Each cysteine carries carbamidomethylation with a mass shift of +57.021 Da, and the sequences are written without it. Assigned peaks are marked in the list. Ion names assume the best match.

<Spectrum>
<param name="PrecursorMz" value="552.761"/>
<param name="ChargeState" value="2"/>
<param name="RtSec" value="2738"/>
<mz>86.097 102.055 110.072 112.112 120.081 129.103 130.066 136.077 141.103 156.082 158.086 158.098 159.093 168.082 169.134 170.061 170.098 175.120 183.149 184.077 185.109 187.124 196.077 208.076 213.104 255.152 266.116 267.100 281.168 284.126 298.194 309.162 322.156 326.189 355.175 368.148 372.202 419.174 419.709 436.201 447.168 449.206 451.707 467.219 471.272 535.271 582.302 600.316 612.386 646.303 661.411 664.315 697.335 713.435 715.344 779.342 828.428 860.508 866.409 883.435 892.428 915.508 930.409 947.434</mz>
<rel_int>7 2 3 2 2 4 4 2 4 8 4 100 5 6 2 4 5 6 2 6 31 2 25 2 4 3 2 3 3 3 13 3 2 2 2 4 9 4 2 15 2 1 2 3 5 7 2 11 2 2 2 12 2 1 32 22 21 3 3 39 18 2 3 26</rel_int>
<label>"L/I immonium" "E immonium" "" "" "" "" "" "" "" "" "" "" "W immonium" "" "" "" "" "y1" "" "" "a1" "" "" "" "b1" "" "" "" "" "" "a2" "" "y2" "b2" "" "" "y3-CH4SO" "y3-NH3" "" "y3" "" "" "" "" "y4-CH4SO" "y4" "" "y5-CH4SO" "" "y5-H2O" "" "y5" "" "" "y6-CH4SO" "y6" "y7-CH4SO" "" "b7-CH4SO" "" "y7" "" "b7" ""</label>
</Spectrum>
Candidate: (+26)-WLDEVNM(ox)R
Est. probability: 0.85
Calculated mass: 1103.5070 Da | Bonds covered: 7 of 7 | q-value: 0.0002 | Order not shown by the fragments: none

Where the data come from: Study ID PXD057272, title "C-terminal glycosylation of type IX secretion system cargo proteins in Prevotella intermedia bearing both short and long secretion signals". Sampled organism(s): Prevotella intermedia ATCC 25611 = DSM 20706. Recorded for this sample: strain: ATCC 25611; medium: brain-heart infusion and tryptic soy broth with hemin, vitamin K and cysteine; time: 24 h growth. Enzyme used for proteolysis: trypsin. The measurements were made on Orbitrap Fusion Lumos.